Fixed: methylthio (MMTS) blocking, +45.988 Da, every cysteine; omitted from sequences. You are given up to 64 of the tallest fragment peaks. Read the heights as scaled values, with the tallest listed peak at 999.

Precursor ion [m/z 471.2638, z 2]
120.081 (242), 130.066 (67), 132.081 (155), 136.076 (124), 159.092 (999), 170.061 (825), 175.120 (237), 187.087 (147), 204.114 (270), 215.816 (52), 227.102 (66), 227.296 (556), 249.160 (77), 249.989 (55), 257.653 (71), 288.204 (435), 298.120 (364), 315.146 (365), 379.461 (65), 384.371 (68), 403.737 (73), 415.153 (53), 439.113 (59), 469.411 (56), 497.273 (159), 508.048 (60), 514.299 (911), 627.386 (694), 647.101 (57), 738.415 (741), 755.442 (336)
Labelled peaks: 175.12 (y1+ +R), 288.20 (y2+ +I), 514.30 (y4+ +PE), 257.65 (y4++), 627.39 (y5+ +I), 755.44 (y6+ +Q), 315.15 (b2+ +WQ), 497.27 (y4-NH3+), 738.42 (y6-NH3+), 298.12 (b2-NH3+), 227.10 (int(PE)), 159.09 (W immonium)
Leading candidate: WQIPEIR
Confidence: 0.50
Competing matches: WQIPELR (0.50)

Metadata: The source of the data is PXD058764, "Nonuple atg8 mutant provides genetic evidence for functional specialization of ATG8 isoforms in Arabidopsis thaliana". The specimen is from Arabidopsis thaliana. Sample conditions: strain: Col-0; material: seedlings, 7-day-old; extract: streptavidin pull-down of biotinylated proteins, on-bead trypsin digest. Protease used: trypsin. Acquisition: HCD on Orbitrap Exploris 480.